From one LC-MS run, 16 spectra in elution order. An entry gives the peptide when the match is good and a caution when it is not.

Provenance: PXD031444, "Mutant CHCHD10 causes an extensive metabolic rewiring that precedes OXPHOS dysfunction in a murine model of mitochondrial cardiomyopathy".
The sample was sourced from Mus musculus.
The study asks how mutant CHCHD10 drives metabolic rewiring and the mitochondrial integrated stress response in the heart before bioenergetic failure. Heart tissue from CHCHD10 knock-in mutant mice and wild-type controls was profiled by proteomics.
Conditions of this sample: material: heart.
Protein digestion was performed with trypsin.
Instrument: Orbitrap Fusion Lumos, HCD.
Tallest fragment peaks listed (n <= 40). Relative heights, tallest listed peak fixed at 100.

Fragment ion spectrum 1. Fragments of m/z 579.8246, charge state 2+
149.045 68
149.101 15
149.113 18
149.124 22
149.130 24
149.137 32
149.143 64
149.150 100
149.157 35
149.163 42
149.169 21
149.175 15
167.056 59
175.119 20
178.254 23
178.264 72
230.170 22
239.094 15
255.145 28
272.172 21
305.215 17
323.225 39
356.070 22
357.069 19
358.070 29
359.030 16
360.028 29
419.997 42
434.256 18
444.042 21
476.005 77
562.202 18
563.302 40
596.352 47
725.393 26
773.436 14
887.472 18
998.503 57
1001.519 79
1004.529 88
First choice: (+304.21)-EEPLNPR [near certain, 98%]
Mods: a TMTpro tag on the N-terminus
Elemental formula: C44[13C]7H84N12[15N]2O16
Mass error: -1.6 ppm
Protein: Phosphatidylinositol 3,4,5-trisphosphate 5-phosphatase 2 (Inppl1, Q6P549)
Ion assignments:
149.045 68 unknown
149.101 15 unknown
149.113 18 unknown
149.124 22 unknown
149.130 24 unknown
149.137 32 unknown
149.143 64 unknown
149.150 100 unknown
149.157 35 unknown
149.163 42 unknown
149.169 21 unknown
149.175 15 unknown
167.056 59 unknown
175.119 20 y1
178.254 23 unknown
178.264 72 unknown
230.170 22 unknown
239.094 15 unknown
255.145 28 y2-NH3
272.172 21 y2
305.215 17 intact tag
323.225 39 unknown
356.070 22 unknown
357.069 19 unknown
358.070 29 unknown
359.030 16 unknown
360.028 29 unknown
419.997 42 unknown
434.256 18 b1
444.042 21 unknown
476.005 77 unknown
562.202 18 unknown
563.302 40 b2
596.352 47 y5
725.393 26 y6
773.436 14 b4
887.472 18 b5
998.503 57 unknown
1001.519 79 unknown
1004.529 88 unknown

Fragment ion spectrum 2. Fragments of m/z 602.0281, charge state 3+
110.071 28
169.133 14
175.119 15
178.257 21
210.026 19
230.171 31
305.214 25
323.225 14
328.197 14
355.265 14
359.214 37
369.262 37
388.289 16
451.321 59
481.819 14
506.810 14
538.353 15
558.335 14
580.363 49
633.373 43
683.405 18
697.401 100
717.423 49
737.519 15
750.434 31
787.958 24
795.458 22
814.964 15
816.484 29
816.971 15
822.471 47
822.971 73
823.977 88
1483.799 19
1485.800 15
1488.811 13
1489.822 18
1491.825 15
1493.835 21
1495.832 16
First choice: (+304.21)-NRPPLAAGANSK(+304.21) [toss-up, 60%]; something unlisted [toss-up, 40%]
Ion assignments:
110.071 28 unknown
169.133 14 unknown
175.119 15 unknown
178.257 21 unknown
210.026 19 unknown
230.171 31 unknown
305.214 25 intact tag
323.225 14 unknown
328.197 14 b3-NH3++
355.265 14 unknown
359.214 37 unknown
369.262 37 unknown
388.289 16 unknown
451.321 59 y1
481.819 14 unknown
506.810 14 unknown
538.353 15 y2
558.335 14 b2-NH3
580.363 49 unknown
633.373 43 unknown
683.405 18 unknown
697.401 100 unknown
717.423 49 unknown
737.519 15 unknown
750.434 31 unknown
787.958 24 unknown
795.458 22 unknown
814.964 15 unknown
816.484 29 unknown
816.971 15 unknown
822.471 47 unknown
822.971 73 unknown
823.977 88 unknown
1483.799 19 unknown
1485.800 15 unknown
1488.811 13 unknown
1489.822 18 unknown
1491.825 15 unknown
1493.835 21 unknown
1495.832 16 unknown

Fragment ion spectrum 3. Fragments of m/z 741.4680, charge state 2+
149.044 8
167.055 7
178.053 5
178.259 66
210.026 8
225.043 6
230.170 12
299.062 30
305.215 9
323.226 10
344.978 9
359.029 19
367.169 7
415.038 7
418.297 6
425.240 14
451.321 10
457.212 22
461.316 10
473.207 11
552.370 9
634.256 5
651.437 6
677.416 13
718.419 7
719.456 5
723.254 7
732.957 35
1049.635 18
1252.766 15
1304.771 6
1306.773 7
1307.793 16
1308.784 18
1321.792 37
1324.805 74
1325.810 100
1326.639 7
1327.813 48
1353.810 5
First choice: (+304.21)-RQELVTK(+304.21) [very likely, 90%]
Mods: a TMTpro tag on the N-terminus and a TMTpro tag on K7
Elemental formula: C53[13C]14H118N14[15N]4O18
Mass error: -0.5 ppm
Protein: Dolichyl-diphosphooligosaccharide--protein glycosyltransferase subunit 1 (Rpn1, Q91YQ5)
Ion assignments:
149.044 8 unknown
167.055 7 unknown
178.053 5 unknown
178.259 66 unknown
210.026 8 unknown
225.043 6 unknown
230.170 12 unknown
299.062 30 unknown
305.215 9 intact tag
323.226 10 unknown
344.978 9 unknown
359.029 19 unknown
367.169 7 unknown
415.038 7 unknown
418.297 6 unknown
425.240 14 unknown
451.321 10 y1
457.212 22 unknown
461.316 10 b1
473.207 11 unknown
552.370 9 y2
634.256 5 unknown
651.437 6 y3
677.416 13 unknown
718.419 7 b3
719.456 5 unknown
723.254 7 unknown
732.957 35 p-NH3++
1049.635 18 unknown
1252.766 15 unknown
1304.771 6 unknown
1306.773 7 unknown
1307.793 16 unknown
1308.784 18 unknown
1321.792 37 unknown
1324.805 74 unknown
1325.810 100 unknown
1326.639 7 unknown
1327.813 48 unknown
1353.810 5 unknown

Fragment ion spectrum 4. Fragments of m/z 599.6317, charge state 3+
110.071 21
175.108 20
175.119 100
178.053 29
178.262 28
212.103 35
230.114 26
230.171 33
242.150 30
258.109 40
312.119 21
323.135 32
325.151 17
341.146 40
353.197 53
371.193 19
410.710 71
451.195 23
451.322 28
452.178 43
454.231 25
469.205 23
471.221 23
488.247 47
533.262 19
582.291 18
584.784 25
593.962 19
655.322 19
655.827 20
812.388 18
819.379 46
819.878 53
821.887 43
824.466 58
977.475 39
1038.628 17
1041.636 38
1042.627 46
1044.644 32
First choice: (+304.21)-REDDTSGMLPTDR [very likely, 90%]
Mods: a TMTpro tag on the N-terminus
Elemental formula: C66[13C]7H122N20[15N]2O28S
Mass error: +2.1 ppm
Protein: LIM domain only 7 (Lmo7, A0AAQ4VMW3)
Ion assignments:
110.071 21 unknown
175.108 20 unknown
175.119 100 y1
178.053 29 unknown
178.262 28 unknown
212.103 35 unknown
230.114 26 unknown
230.171 33 unknown
242.150 30 unknown
258.109 40 unknown
312.119 21 unknown
323.135 32 unknown
325.151 17 unknown
341.146 40 unknown
353.197 53 b3++
371.193 19 unknown
410.710 71 b4++
451.195 23 unknown
451.322 28 unknown
452.178 43 unknown
454.231 25 unknown
469.205 23 unknown
471.221 23 y4-NH3
488.247 47 y4
533.262 19 b7++
582.291 18 unknown
584.784 25 unknown
593.962 19 p-NH3+++
655.322 19 b9++
655.827 20 b9++ iso1
812.388 18 unknown
819.379 46 unknown
819.878 53 unknown
821.887 43 unknown
824.466 58 unknown
977.475 39 y9
1038.628 17 unknown
1041.636 38 unknown
1042.627 46 unknown
1044.644 32 unknown

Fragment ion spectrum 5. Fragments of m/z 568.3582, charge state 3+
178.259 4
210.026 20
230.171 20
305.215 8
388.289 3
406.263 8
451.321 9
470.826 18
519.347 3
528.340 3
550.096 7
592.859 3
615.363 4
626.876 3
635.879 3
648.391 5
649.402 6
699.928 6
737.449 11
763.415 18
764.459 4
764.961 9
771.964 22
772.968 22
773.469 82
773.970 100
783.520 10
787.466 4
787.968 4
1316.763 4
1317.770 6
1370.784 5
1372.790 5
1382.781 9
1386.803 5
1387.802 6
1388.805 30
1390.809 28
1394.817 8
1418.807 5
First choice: (+304.21)-TLEDGK(+304.21)K(+304.21) [very likely, 90%]
Mods: a TMTpro tag on the N-terminus, a TMTpro tag on K6 and a TMTpro tag on K7
Elemental formula: C57[13C]21H134N12[15N]6O22
Mass error: +4.8 ppm
Protein: Thioredoxin domain-containing protein 12 (Txndc12, Q9CQU0)
Ion assignments:
178.259 4 unknown
210.026 20 unknown
230.171 20 unknown
305.215 8 intact tag
388.289 3 unknown
406.263 8 b1
451.321 9 y1
470.826 18 y3++
519.347 3 b2
528.340 3 y4++
550.096 7 unknown
592.859 3 y5++
615.363 4 unknown
626.876 3 b6++
635.879 3 unknown
648.391 5 b3
649.402 6 y6++
699.928 6 unknown
737.449 11 unknown
763.415 18 b4
764.459 4 unknown
764.961 9 unknown
771.964 22 unknown
772.968 22 unknown
773.469 82 unknown
773.970 100 unknown
783.520 10 unknown
787.466 4 unknown
787.968 4 unknown
1316.763 4 unknown
1317.770 6 unknown
1370.784 5 unknown
1372.790 5 unknown
1382.781 9 unknown
1386.803 5 unknown
1387.802 6 unknown
1388.805 30 unknown
1390.809 28 unknown
1394.817 8 unknown
1418.807 5 unknown

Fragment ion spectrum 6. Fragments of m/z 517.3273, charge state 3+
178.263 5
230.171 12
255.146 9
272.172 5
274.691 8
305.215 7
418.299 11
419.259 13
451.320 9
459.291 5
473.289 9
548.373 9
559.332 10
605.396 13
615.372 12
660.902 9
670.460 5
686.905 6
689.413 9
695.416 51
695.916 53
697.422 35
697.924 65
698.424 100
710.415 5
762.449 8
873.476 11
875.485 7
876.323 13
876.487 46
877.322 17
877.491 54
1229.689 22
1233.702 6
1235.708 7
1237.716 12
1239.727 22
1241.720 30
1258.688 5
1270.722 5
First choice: (+304.21)-ILREEGPK(+304.21) [very likely, 90%]
Mods: a TMTpro tag on the N-terminus and a TMTpro tag on K8
Elemental formula: C57[13C]14H122N14[15N]4O19
Mass error: +7.5 ppm
Protein: Electrogenic aspartate/glutamate antiporter SLC25A13, mitochondrial (Slc25a13, Q9QXX4)
Ion assignments:
178.263 5 unknown
230.171 12 unknown
255.146 9 unknown
272.172 5 unknown
274.691 8 y2++
305.215 7 intact tag
418.299 11 b1
419.259 13 unknown
451.320 9 y1
459.291 5 unknown
473.289 9 b5++
548.373 9 y2
559.332 10 unknown
605.396 13 y3
615.372 12 unknown
660.902 9 unknown
670.460 5 b3-NH3
686.905 6 unknown
689.413 9 unknown
695.416 51 unknown
695.916 53 unknown
697.422 35 unknown
697.924 65 unknown
698.424 100 unknown
710.415 5 unknown
762.449 8 unknown
873.476 11 unknown
875.485 7 unknown
876.323 13 unknown
876.487 46 unknown
877.322 17 unknown
877.491 54 unknown
1229.689 22 unknown
1233.702 6 unknown
1235.708 7 unknown
1237.716 12 unknown
1239.727 22 unknown
1241.720 30 unknown
1258.688 5 unknown
1270.722 5 unknown

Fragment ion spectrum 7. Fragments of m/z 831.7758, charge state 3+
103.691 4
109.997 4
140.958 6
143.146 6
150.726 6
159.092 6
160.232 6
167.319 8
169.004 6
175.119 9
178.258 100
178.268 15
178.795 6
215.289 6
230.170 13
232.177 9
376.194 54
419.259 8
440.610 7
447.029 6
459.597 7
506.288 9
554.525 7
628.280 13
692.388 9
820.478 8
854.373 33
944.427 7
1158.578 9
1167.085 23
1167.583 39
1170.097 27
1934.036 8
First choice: (+304.21)-NSVSLSWEK(+304.21)PEHDGGSR [very likely, 90%]
Mods: a TMTpro tag on the N-terminus and a TMTpro tag on K9
Elemental formula: C95[13C]14H171N27[15N]4O35
Mass error: +6.0 ppm
Protein: Titin (Ttn, A2ASS6)
Ion assignments:
103.691 4 unknown
109.997 4 unknown
140.958 6 unknown
143.146 6 unknown
150.726 6 unknown
159.092 6 Imm-W
160.232 6 unknown
167.319 8 unknown
169.004 6 unknown
175.119 9 y1
178.258 100 unknown
178.268 15 unknown
178.795 6 unknown
215.289 6 unknown
230.170 13 unknown
232.177 9 unknown
376.194 54 y4
419.259 8 b1
440.610 7 unknown
447.029 6 unknown
459.597 7 unknown
506.288 9 b2
554.525 7 unknown
628.280 13 y6
692.388 9 b4
820.478 8 b9++
854.373 33 y8
944.427 7 unknown
1158.578 9 unknown
1167.085 23 unknown
1167.583 39 unknown
1170.097 27 unknown
1934.036 8 unknown

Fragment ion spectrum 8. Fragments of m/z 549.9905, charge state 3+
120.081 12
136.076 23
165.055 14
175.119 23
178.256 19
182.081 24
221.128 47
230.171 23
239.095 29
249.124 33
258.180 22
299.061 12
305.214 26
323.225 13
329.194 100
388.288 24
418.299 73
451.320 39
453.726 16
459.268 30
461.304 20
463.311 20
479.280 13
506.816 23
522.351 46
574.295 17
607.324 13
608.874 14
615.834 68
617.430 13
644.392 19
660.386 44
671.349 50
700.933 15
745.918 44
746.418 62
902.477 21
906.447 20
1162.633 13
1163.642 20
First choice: (+304.21)-LPPLPPREDGPR [very likely, 90%]
Mods: a TMTpro tag on the N-terminus
Elemental formula: C68[13C]7H123N19[15N]2O20
Mass error: +4.1 ppm
Protein: Protein CREG1 (Creg1, O88668)
Ion assignments:
120.081 12 unknown
136.076 23 unknown
165.055 14 unknown
175.119 23 y1
178.256 19 unknown
182.081 24 unknown
221.128 47 unknown
230.171 23 unknown
239.095 29 unknown
249.124 33 unknown
258.180 22 unknown
299.061 12 unknown
305.214 26 intact tag
323.225 13 unknown
329.194 100 y3
388.288 24 unknown
418.299 73 b1
451.320 39 unknown
453.726 16 y8-NH3++
459.268 30 unknown
461.304 20 unknown
463.311 20 unknown
479.280 13 unknown
506.816 23 unknown
522.351 46 unknown
574.295 17 unknown
607.324 13 y11-NH3++
608.874 14 unknown
615.834 68 y11++
617.430 13 unknown
644.392 19 unknown
660.386 44 b9++
671.349 50 unknown
700.933 15 unknown
745.918 44 unknown
746.418 62 unknown
902.477 21 unknown
906.447 20 y8-NH3
1162.633 13 unknown
1163.642 20 unknown

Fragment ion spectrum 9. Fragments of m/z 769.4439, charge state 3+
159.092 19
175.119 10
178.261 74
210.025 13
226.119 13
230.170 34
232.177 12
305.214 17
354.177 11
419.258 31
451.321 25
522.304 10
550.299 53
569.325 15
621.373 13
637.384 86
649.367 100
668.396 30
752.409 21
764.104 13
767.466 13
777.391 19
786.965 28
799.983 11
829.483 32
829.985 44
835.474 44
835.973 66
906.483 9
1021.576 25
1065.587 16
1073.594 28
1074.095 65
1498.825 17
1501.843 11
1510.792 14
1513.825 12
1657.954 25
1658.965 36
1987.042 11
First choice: (+304.21)-NMVPQQALVIRDGEK(+304.21) [near certain, 99%]
Mods: a TMTpro tag on the N-terminus and a TMTpro tag on K15
Elemental formula: C88[13C]14H174N24[15N]4O29S
Mass error: +1.1 ppm
Protein: Sodium/potassium-transporting ATPase subunit alpha-4 (Atp1a4, Q9WV27)
Ion assignments:
159.092 19 unknown
175.119 10 unknown
178.261 74 unknown
210.025 13 unknown
226.119 13 int. PQ
230.170 34 unknown
232.177 12 unknown
305.214 17 intact tag
354.177 11 int. PQQ
419.258 31 b1
451.321 25 y1
522.304 10 a2
550.299 53 b2
569.325 15 unknown
621.373 13 a3
637.384 86 y3
649.367 100 b3
668.396 30 unknown
752.409 21 y4
764.104 13 unknown
767.466 13 unknown
777.391 19 unknown
786.965 28 unknown
799.983 11 unknown
829.483 32 y12++
829.985 44 y12++ iso1
835.474 44 b12++
835.973 66 b12++ iso1
906.483 9 unknown
1021.576 25 unknown
1065.587 16 unknown
1073.594 28 unknown
1074.095 65 unknown
1498.825 17 unknown
1501.843 11 unknown
1510.792 14 unknown
1513.825 12 unknown
1657.954 25 y12
1658.965 36 y12 iso1
1987.042 11 unknown

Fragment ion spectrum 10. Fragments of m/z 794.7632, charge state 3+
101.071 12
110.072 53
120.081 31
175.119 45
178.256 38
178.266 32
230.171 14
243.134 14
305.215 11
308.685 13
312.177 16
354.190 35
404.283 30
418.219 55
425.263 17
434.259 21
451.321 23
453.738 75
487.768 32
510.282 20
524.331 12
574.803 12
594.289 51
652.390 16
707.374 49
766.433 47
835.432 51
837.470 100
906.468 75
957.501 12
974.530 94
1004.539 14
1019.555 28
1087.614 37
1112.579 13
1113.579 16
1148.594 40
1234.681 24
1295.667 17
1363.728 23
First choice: (+304.21)-EC(+57.02)LQALEFLHANQVIHR [near certain, 99%]
Mods: a TMTpro tag on the N-terminus and carbamidomethylation on C2
Elemental formula: C99[13C]7H169N29[15N]2O29S
Mass error: +3.3 ppm
Protein: Serine/threonine-protein kinase PAK 2 (Pak2, Q8CIN4)
Ion assignments:
101.071 12 Imm-Q
110.072 53 Imm-H
120.081 31 Imm-F
175.119 45 y1
178.256 38 unknown
178.266 32 unknown
230.171 14 unknown
243.134 14 int. LE
305.215 11 intact tag
308.685 13 unknown
312.177 16 y2
354.190 35 unknown
404.283 30 unknown
418.219 55 unknown
425.263 17 y3
434.259 21 b1
451.321 23 unknown
453.738 75 unknown
487.768 32 y8++
510.282 20 unknown
524.331 12 y4
574.803 12 unknown
594.289 51 b2
652.390 16 y5
707.374 49 b3
766.433 47 y6
835.432 51 b4
837.470 100 y7
906.468 75 b5
957.501 12 y8-NH3
974.530 94 y8
1004.539 14 unknown
1019.555 28 b6
1087.614 37 y9
1112.579 13 unknown
1113.579 16 unknown
1148.594 40 b7
1234.681 24 y10
1295.667 17 b8
1363.728 23 y11

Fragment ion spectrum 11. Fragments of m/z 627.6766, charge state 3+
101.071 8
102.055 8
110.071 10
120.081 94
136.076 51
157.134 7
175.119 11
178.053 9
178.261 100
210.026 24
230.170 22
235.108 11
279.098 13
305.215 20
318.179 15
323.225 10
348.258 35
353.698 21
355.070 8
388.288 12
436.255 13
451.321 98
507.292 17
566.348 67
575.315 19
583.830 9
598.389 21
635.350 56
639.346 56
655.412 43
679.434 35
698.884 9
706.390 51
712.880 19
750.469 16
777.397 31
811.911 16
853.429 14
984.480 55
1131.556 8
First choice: (+304.21)-MAQAYDFALDK(+304.21) [near certain, 99%]
Mods: a TMTpro tag on the N-terminus and a TMTpro tag on K11
Elemental formula: C73[13C]14H135N15[15N]4O24S
Mass error: +4.3 ppm
Protein: Cleavage stimulation factor subunit 3 (Cstf3, Q99LI7)
Ion assignments:
101.071 8 Imm-Q
102.055 8 unknown
110.071 10 unknown
120.081 94 Imm-F
136.076 51 Imm-Y
157.134 7 unknown
175.119 11 unknown
178.053 9 unknown
178.261 100 unknown
210.026 24 unknown
230.170 22 unknown
235.108 11 int. AY
279.098 13 int. YD
305.215 20 intact tag
318.179 15 unknown
323.225 10 unknown
348.258 35 unknown
353.698 21 unknown
355.070 8 unknown
388.288 12 unknown
436.255 13 b1
451.321 98 y1
507.292 17 b2
566.348 67 y2
575.315 19 unknown
583.830 9 unknown
598.389 21 unknown
635.350 56 b3
639.346 56 unknown
655.412 43 unknown
679.434 35 y3
698.884 9 unknown
706.390 51 b4
712.880 19 unknown
750.469 16 y4
777.397 31 unknown
811.911 16 unknown
853.429 14 unknown
984.480 55 b6
1131.556 8 b7

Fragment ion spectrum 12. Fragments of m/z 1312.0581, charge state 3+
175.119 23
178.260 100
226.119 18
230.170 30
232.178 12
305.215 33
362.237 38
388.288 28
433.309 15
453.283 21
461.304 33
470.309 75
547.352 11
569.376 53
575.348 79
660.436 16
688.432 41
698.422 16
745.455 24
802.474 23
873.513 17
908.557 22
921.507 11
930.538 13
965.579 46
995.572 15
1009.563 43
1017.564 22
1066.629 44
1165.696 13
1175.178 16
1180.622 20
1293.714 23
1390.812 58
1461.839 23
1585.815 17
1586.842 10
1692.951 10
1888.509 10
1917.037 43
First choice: (+304.21)-GVNIGGAGSYIYEK(+304.21)PQTEAPQVTGPIEVPVVR [near certain, 99%]
Mods: a TMTpro tag on the N-terminus and a TMTpro tag on K14
Elemental formula: C165[13C]14H287N41[15N]4O53
Mass error: +0.7 ppm
Protein: Cysteine-rich protein 2 (Crip2, Q9DCT8)
Ion assignments:
175.119 23 y1
178.260 100 unknown
226.119 18 int. PQ
230.170 30 unknown
232.178 12 unknown
305.215 33 intact tag
362.237 38 b1
388.288 28 unknown
433.309 15 a2
453.283 21 y4-NH3
461.304 33 b2
470.309 75 y4
547.352 11 a3
569.376 53 y5
575.348 79 b3
660.436 16 a4
688.432 41 b4
698.422 16 y6
745.455 24 b5
802.474 23 b6
873.513 17 b7
908.557 22 y8
921.507 11 unknown
930.538 13 b8
965.579 46 y9
995.572 15 unknown
1009.563 43 b14++
1017.564 22 b9
1066.629 44 y10
1165.696 13 y11
1175.178 16 y19++
1180.622 20 b10
1293.714 23 b11
1390.812 58 y13
1461.839 23 y14
1585.815 17 b13
1586.842 10 y27-NH3++
1692.951 10 unknown
1888.509 10 unknown
1917.037 43 y18

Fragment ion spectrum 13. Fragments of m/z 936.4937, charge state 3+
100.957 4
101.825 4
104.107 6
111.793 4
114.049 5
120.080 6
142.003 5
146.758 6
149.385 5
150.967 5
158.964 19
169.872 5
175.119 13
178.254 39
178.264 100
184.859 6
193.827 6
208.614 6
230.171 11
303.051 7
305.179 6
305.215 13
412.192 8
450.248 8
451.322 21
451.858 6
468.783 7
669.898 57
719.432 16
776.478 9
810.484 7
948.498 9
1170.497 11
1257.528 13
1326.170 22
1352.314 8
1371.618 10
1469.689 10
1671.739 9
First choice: (+304.21)-K(+304.21)TLNASDVLSAMEEMEFQR [very likely, 90%]
Mods: a TMTpro tag on the N-terminus and a TMTpro tag on K1
Elemental formula: C108[13C]14H201N27[15N]4O39S2
Mass error: +3.6 ppm
Protein: DNA polymerase epsilon subunit 3 (Pole3, Q9JKP7)
Ion assignments:
100.957 4 unknown
101.825 4 unknown
104.107 6 unknown
111.793 4 unknown
114.049 5 unknown
120.080 6 Imm-F
142.003 5 unknown
146.758 6 unknown
149.385 5 unknown
150.967 5 unknown
158.964 19 unknown
169.872 5 unknown
175.119 13 y1
178.254 39 unknown
178.264 100 unknown
184.859 6 unknown
193.827 6 unknown
208.614 6 unknown
230.171 11 unknown
303.051 7 unknown
305.179 6 unknown
305.215 13 intact tag
412.192 8 unknown
450.248 8 y3
451.322 21 unknown
451.858 6 unknown
468.783 7 unknown
669.898 57 b7++
719.432 16 b8++
776.478 9 unknown
810.484 7 b10-H2O++
948.498 9 unknown
1170.497 11 y9
1257.528 13 y10
1326.170 22 unknown
1352.314 8 unknown
1371.618 10 unknown
1469.689 10 y12
1671.739 9 y14

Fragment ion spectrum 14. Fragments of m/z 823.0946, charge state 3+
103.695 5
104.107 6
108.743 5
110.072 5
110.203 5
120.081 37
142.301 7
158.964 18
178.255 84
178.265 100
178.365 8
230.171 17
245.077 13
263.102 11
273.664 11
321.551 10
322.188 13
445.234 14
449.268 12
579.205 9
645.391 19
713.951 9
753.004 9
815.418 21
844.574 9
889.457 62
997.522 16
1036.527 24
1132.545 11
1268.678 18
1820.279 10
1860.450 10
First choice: (+304.21)-SGPVEDFVSLAM(+15.99)VGGHLEFR [very likely, 90%]
Mods: a TMTpro tag on the N-terminus and oxidation on M12
Elemental formula: C104[13C]7H172N26[15N]2O33S
Mass error: +3.3 ppm
Protein: Basement membrane-specific heparan sulfate proteoglycan core protein (Hspg2, Q05793)
Ion assignments:
103.695 5 unknown
104.107 6 unknown
108.743 5 unknown
110.072 5 Imm-H
110.203 5 unknown
120.081 37 Imm-F
142.301 7 unknown
158.964 18 unknown
178.255 84 unknown
178.265 100 unknown
178.365 8 unknown
230.171 17 unknown
245.077 13 unknown
263.102 11 unknown
273.664 11 unknown
321.551 10 unknown
322.188 13 y2
445.234 14 unknown
449.268 12 b2
579.205 9 unknown
645.391 19 b4
713.951 9 unknown
753.004 9 unknown
815.418 21 y7
844.574 9 unknown
889.457 62 b6
997.522 16 y9-CH4SO
1036.527 24 b7
1132.545 11 y10
1268.678 18 y12-CH4SO
1820.279 10 unknown
1860.450 10 unknown

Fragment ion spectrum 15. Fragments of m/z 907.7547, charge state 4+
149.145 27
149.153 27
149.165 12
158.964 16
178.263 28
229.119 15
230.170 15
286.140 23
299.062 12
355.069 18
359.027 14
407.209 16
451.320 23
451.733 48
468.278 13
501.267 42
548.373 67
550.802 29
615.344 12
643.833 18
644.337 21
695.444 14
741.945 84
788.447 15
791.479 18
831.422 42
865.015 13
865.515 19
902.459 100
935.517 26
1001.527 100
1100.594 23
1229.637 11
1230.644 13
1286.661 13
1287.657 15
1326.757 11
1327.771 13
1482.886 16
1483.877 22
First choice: (+304.21)-YFSEAVVEGLASDGGLFVPEK(+304.21)EFPK(+304.21) [near certain, 99%]
Mods: a TMTpro tag on the N-terminus, a TMTpro tag on K21 and a TMTpro tag on K25
Elemental formula: C151[13C]21H262N30[15N]6O48
Mass error: +5.6 ppm
Protein: Threonine synthase-like 1 (Thnsl1, Q8BH55)
Ion assignments:
149.145 27 unknown
149.153 27 unknown
149.165 12 unknown
158.964 16 unknown
178.263 28 unknown
229.119 15 int. VE
230.170 15 unknown
286.140 23 int. VEG
299.062 12 unknown
355.069 18 unknown
359.027 14 unknown
407.209 16 unknown
451.320 23 y1
451.733 48 unknown
468.278 13 b1
501.267 42 unknown
548.373 67 y2
550.802 29 unknown
615.344 12 b2
643.833 18 unknown
644.337 21 unknown
695.444 14 y3
741.945 84 y7++
788.447 15 int. PEK(+304.21)E
791.479 18 y8++
831.422 42 b4
865.015 13 y9++
865.515 19 y9++ iso1
902.459 100 b5
935.517 26 int. PEK(+304.21)EF
1001.527 100 b6
1100.594 23 b7
1229.637 11 b8
1230.644 13 b8 iso1
1286.661 13 b9
1287.657 15 b9 iso1
1326.757 11 unknown
1327.771 13 unknown
1482.886 16 y7
1483.877 22 unknown

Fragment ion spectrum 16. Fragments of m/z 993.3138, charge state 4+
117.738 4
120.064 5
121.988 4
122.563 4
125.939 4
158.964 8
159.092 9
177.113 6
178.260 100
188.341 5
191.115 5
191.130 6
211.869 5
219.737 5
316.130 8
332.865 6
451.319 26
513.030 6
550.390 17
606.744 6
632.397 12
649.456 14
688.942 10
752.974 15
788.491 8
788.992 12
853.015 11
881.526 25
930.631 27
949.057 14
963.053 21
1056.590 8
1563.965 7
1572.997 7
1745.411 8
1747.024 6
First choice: (+304.21)-K(+304.21)AQVIDLQAEGYWEELLDTTQPAIVVK(+304.21) [very likely, 90%]
Mods: a TMTpro tag on the N-terminus, a TMTpro tag on K1 and a TMTpro tag on K27
Elemental formula: C163[13C]21H296N36[15N]6O53
Mass error: -0.6 ppm
Protein: F-box only protein 2 (Fbxo2, Q80UW2)
Ion assignments:
117.738 4 unknown
120.064 5 unknown
121.988 4 unknown
122.563 4 unknown
125.939 4 unknown
158.964 8 unknown
159.092 9 Imm-W
177.113 6 unknown
178.260 100 unknown
188.341 5 unknown
191.115 5 unknown
191.130 6 unknown
211.869 5 unknown
219.737 5 unknown
316.130 8 int. WE
332.865 6 unknown
451.319 26 y1
513.030 6 unknown
550.390 17 y2
606.744 6 unknown
632.397 12 b6++
649.456 14 y3
688.942 10 b7++
752.974 15 b8++
788.491 8 b9++
788.992 12 b9++ iso1
853.015 11 b10++
881.526 25 b11++
930.631 27 y6
949.057 14 unknown
963.053 21 b12++
1056.590 8 unknown
1563.965 7 unknown
1572.997 7 unknown
1745.411 8 unknown
1747.024 6 unknown